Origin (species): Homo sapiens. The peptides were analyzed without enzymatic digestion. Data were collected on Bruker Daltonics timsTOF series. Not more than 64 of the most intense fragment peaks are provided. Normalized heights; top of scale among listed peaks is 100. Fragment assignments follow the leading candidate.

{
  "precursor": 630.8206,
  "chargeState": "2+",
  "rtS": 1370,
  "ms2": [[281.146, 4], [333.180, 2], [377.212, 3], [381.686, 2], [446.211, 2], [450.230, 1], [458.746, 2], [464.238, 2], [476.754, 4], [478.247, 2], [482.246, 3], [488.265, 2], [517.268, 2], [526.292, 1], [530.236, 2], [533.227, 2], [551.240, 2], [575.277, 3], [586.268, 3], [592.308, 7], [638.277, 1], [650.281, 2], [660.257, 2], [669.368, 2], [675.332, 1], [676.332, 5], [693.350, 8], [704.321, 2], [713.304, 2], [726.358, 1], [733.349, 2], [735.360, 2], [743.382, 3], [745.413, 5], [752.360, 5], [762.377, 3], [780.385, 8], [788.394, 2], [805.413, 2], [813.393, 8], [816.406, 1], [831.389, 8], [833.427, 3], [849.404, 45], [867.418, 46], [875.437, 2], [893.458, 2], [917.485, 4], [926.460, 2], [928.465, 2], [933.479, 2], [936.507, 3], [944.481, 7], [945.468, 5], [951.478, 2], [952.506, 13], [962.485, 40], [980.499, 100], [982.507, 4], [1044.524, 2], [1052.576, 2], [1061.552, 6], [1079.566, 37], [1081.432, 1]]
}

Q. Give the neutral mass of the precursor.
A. Applying (m/z − 1.00728) × 2 yields 1259.627 Da.

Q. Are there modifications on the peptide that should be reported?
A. No, there is none to report.

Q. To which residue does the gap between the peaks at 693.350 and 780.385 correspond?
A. Observed 87.035, residue mass 87.032, matched to serine (S).

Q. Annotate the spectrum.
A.
281.146: y2 +VY
377.212: b3 +KTF
464.238: b4 +S
592.308: b5 +Q
693.350: b6 +T
780.385: b7 +S
867.418: b8 +S
980.499: b9 +L
1079.566: b10 +V
575.277: b5-NH3
675.332: b6-H2O
676.332: b6-NH3
762.377: b7-H2O
381.686: b7-H2O 2+
849.404: b8-H2O
962.485: b9-H2O
482.246: b9-NH3 2+
1061.552: b10-H2O
952.506: a9

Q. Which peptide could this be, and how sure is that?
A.
1. KTFSQTSSLVY	very high, 99%

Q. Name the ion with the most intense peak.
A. m/z 980.499 represents b9, namely the first 9 residues (KTFSQTSSL), charge 1+.

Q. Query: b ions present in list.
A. b3, b4, b5, b6, b7, b8, b9 and b10.

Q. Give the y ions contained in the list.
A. y2.